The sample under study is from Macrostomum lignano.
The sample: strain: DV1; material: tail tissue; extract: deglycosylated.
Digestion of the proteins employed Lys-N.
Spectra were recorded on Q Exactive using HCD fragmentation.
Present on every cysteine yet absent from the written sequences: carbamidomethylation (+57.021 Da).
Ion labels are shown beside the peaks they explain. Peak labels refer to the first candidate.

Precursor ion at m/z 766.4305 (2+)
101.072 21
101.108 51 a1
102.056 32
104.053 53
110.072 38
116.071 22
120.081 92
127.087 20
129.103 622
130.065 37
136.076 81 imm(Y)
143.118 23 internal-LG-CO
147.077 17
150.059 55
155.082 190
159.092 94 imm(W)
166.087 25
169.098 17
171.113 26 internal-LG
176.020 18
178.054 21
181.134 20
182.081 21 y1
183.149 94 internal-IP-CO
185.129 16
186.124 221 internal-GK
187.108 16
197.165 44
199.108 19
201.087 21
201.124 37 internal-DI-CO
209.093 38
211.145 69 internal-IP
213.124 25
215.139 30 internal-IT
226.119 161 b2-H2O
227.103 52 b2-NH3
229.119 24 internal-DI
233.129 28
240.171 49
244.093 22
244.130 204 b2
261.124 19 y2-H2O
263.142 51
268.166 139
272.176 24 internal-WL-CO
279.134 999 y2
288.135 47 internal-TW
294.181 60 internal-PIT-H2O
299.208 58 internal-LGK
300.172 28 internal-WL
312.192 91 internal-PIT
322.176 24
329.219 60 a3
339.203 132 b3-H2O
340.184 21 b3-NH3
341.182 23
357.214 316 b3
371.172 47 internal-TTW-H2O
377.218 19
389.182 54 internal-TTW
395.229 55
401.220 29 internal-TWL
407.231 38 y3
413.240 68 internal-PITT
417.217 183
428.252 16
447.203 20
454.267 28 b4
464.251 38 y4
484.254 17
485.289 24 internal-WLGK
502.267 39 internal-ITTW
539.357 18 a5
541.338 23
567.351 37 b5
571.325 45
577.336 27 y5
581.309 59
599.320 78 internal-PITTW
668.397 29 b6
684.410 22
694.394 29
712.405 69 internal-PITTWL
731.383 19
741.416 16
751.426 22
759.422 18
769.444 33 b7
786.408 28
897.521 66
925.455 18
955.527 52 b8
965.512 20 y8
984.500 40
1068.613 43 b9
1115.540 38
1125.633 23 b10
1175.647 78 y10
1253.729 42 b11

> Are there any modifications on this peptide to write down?
None.

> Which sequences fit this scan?
KDIPITTWLGKPY
Estimated confidence: high

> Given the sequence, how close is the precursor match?
The calculated value is m/z 766.4296, and the resulting error is +1.2 ppm.

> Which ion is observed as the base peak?
The ion y2 gives the peak at m/z 279.134; it corresponds to the last 2 residues (PY), charge 1+.